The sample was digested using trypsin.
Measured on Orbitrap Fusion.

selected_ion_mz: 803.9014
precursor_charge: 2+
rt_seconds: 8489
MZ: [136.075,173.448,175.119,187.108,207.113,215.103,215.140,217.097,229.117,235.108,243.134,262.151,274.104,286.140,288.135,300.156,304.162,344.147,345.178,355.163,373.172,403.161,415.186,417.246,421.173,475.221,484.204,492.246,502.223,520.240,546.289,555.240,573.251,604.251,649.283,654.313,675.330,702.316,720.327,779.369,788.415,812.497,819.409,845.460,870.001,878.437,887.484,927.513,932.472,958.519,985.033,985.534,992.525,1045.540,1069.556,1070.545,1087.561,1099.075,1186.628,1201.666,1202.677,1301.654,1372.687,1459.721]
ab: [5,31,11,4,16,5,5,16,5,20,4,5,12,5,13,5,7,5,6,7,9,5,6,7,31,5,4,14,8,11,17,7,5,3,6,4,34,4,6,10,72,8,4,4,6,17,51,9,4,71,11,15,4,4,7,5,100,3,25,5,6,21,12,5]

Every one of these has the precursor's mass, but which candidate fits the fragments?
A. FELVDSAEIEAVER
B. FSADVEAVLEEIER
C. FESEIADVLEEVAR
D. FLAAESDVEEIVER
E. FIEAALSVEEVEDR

Answer: B

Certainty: 0.99
Labelled peaks:
- y(1)+, 175.119
- internal-DV-CO, 187.108
- a(2)+, 207.113
- internal-DV, 215.103
- internal-LE-CO, 215.140
- b(2)-H2O+, 217.097
- internal-VE, 229.117
- b(2)+, 235.108
- internal-LE, 243.134
- internal-SAD, 274.104
- internal-ADV, 286.140
- b(3)-H2O+, 288.135
- internal-VEA, 300.156
- y(2)+, 304.162
- internal-DVE, 344.147
- internal-SADV, 373.172
- b(4)-H2O+, 403.161
- internal-ADVE, 415.186
- y(3)+, 417.246
- b(4)+, 421.173
- a(5)+, 492.246
- b(5)+, 520.240
- y(4)+, 546.289
- b(6)+, 649.283
- y(5)+, 675.330
- b(7)-H2O+, 702.316
- b(7)+, 720.327
- y(6)+, 788.415
- y(7)+, 887.484
- b(9)+, 932.472
- y(8)+, 958.519
- y(9)-H2O+, 1069.556
- y(9)-NH3+, 1070.545
- y(9)+, 1087.561
- y(10)+, 1186.628
- y(11)+, 1301.654
- y(12)+, 1372.687
- y(13)+, 1459.721